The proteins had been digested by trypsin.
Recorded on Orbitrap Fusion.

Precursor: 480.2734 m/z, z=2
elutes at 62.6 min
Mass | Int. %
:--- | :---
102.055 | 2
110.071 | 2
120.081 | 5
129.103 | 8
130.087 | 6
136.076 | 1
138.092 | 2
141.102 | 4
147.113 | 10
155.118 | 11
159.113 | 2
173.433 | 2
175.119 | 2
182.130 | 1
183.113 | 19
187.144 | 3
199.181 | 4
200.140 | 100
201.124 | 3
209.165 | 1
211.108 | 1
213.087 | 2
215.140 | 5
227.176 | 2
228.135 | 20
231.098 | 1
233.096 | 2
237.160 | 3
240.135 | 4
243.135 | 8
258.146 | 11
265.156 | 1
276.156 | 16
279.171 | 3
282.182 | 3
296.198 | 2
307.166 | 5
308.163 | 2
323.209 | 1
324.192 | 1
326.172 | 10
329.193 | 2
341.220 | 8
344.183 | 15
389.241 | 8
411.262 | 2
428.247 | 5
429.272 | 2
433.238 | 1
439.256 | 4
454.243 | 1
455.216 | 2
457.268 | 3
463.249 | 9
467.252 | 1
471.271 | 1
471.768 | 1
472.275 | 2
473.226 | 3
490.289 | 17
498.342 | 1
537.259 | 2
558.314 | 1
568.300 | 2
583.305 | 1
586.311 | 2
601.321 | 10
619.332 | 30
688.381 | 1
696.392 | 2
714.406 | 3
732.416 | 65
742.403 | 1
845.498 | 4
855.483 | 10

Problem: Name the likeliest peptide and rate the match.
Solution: NLLETIEK (prob. 99%)

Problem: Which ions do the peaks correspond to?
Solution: immonium E 102.055; y1-H2O 129.103; y1-NH3 130.087; y1 147.113; int(TI-CO) 187.144; int(LL-CO) 199.181; a2 200.140; b2-NH3 211.108; int(ET-H2O) 213.087; int(TI) 215.140; int(LL) 227.176; b2 228.135; int(ET) 231.098; int(LE) 243.135; y2-H2O 258.146; y2 276.156; b3-H2O 323.209; b3-NH3 324.192; int(LET-H2O) 326.172; b3 341.220; int(LET) 344.183; y3 389.241; int(LLET) 457.268; parent-H2O++ 471.271; y4-H2O 472.275; int(ETIE) 473.226; y4 490.289; y5-H2O 601.321; y5 619.332; y6-H2O 714.406; y6 732.416; y7 845.498

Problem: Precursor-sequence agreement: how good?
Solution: The theoretical value, m/z 480.2740, yields a relative error of -1.3 ppm.